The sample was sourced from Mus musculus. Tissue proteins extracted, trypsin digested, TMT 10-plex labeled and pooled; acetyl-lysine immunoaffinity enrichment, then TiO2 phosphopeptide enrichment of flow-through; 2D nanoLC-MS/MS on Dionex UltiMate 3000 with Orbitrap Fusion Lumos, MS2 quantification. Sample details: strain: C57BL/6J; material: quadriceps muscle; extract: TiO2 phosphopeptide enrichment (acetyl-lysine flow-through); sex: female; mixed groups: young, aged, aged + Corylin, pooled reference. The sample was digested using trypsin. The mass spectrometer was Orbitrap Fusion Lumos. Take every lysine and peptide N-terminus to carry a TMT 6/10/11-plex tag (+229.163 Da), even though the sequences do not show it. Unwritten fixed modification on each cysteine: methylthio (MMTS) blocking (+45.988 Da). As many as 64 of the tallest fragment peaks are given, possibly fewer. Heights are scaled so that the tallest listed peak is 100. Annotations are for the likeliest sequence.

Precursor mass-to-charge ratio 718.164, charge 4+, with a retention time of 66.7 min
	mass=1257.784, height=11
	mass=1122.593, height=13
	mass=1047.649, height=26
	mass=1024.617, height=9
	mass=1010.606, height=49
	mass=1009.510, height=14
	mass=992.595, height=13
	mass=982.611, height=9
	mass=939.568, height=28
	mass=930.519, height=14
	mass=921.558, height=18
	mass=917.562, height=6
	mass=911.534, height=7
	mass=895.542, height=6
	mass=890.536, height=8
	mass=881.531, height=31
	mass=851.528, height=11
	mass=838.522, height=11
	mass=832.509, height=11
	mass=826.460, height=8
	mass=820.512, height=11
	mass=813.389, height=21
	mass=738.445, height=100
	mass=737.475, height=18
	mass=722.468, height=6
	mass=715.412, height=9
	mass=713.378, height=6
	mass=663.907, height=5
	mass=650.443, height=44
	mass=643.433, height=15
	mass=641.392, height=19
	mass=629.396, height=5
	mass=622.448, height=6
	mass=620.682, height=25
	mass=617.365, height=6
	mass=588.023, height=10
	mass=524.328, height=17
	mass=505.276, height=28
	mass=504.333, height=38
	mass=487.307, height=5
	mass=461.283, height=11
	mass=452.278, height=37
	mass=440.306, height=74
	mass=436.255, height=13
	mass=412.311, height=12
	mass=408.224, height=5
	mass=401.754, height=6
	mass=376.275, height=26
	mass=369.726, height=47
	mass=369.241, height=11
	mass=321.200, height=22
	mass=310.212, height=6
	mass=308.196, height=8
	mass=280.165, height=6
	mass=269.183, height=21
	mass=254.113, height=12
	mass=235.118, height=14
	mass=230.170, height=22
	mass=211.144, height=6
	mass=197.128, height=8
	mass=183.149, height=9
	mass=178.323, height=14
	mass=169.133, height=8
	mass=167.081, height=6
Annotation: internal PV-CO 169.133; internal IP-CO 183.149; internal PV 197.128; internal IP 211.144; tag ion 230.170; internal PH 235.118; internal PPI 308.196; internal LPV 310.212; y3^2 321.200; y4^2 369.726; y1 376.275; a2 412.311; internal PPIQ 436.255; b2 440.306; y2-NH3 487.307; y2 504.333; y7^2 524.328; y14^3 620.682; a4 622.448; y9^2 629.396; y3 641.392; b4 650.443; y10-H3PO4^2 663.907; b5 737.475; y4 738.445; b6-H2O 820.512; b6 838.522; y5 851.528; y14-H3PO4^2 881.531; b7-H2O 921.558; y14^2 930.519; b7 939.568; a8 982.611; b8-H2O 992.595; b8 1010.606; y7 1047.649; y9 1257.784
Best hit: PIPISTTAPPIQS(+79.97)PLPVIPHQK
Confidence: 99%
Share of listed intensity explained: 72%
Bond coverage: 13 of 21
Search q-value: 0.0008
Residues the ladder does not order: P1-I2, P3-I4, P9-S13, P14-L15, P16-V17